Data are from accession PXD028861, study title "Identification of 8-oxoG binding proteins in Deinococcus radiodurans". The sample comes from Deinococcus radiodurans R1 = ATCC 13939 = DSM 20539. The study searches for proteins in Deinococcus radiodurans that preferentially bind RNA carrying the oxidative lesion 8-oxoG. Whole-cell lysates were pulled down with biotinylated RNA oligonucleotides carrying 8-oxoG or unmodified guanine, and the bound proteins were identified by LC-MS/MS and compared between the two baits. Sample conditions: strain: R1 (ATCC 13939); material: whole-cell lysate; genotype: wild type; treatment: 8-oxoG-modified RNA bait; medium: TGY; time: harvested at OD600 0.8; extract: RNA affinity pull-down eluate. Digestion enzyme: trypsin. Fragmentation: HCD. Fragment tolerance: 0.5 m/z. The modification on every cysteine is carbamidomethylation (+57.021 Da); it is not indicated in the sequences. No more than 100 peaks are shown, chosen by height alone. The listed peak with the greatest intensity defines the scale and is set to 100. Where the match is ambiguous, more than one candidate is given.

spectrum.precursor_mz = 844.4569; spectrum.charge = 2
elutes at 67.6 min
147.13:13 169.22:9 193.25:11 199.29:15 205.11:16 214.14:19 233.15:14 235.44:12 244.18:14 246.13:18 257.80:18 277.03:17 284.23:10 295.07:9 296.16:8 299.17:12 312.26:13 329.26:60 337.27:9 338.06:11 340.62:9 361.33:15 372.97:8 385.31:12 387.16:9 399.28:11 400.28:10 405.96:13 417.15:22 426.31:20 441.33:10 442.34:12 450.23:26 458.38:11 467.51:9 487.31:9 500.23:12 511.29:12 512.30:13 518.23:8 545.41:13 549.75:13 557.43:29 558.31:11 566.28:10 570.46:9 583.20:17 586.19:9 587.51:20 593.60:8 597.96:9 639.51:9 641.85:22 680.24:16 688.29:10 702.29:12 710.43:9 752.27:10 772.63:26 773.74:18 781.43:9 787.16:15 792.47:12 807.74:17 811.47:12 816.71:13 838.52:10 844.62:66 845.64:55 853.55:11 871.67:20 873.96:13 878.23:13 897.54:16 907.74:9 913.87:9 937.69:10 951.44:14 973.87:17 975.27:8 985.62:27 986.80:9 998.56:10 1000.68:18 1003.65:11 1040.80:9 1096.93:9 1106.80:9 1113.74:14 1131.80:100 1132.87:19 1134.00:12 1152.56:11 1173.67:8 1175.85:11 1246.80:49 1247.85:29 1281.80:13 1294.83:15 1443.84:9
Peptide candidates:
- VNDLDPYVGKPLMVK (near certain, 99%)
Modified residues: none
Share of listed intensity explained: 28%
Taxon: Deinococcus radiodurans
Observed mass: 1686.899 Da
Assigned peaks: 1131.80 (y10) | 329.26 (b3) | 1246.80 (y11) | 557.43 (b5) | 1247.85 (y11 M+1) | 772.63 (y7) | 587.51 (y5) | 871.67 (y8) | 214.14 (b2) | 1132.87 (y10 M+1) | 1294.83 (b12-NH3) | 147.13 (y1) | 312.26 (b3-NH3) | 442.34 (b4) | 558.31 (b5 M+1) | 570.46 (y5-NH3)